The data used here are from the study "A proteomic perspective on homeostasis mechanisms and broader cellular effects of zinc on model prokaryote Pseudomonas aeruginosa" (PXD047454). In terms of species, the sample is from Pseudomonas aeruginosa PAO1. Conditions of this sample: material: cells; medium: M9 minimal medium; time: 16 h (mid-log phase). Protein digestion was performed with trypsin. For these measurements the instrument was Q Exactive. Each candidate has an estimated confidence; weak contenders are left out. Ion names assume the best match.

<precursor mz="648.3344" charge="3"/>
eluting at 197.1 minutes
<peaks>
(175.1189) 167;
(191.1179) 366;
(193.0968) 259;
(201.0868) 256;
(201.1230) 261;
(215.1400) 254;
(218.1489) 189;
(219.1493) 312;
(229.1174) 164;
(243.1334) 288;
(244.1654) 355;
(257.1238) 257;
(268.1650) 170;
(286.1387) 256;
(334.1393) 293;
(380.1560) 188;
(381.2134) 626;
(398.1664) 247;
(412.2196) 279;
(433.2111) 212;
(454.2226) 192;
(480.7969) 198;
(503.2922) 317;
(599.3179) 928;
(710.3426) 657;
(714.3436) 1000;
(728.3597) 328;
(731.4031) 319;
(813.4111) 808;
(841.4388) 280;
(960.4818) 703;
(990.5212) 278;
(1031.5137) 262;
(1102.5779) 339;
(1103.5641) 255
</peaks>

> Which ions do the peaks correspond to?
- 201.0868: b2
- 201.1230: y2-NH3
- 215.1400: internal TL
- 218.1489: y2
- 257.1238: internal QQ
- 286.1387: internal VDA
- 334.1393: internal DAF
- 381.2134: y3
- 599.3179: y5
- 710.3426: b7-H2O
- 714.3436: y6
- 728.3597: b7
- 813.4111: y7
- 841.4388: b8
- 960.4818: y8
- 1031.5137: y9

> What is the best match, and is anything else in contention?
#1 EAIQQGTLAAFVDAFYAK, confident, 99%